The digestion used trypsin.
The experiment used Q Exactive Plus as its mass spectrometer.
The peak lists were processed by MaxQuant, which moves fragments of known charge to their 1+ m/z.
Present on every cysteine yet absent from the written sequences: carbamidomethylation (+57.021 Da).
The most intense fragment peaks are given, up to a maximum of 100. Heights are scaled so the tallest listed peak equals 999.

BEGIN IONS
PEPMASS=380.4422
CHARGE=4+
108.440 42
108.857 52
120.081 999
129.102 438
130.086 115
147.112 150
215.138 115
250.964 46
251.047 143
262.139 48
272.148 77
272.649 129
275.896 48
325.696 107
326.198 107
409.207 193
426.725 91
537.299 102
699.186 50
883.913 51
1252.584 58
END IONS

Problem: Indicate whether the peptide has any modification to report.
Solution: No, none.

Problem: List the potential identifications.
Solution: {"FKDEFSDLKFDK": "99%"}

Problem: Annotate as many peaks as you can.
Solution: 147.112 = y1 | 262.139 = y2 | 409.207 = y3 | 537.299 = y4 | 325.696 = y5^2 | 426.725 = y7^2 | 129.102 = y1-H2O | 130.086 = y1-NH3 | 120.081 = imm(F)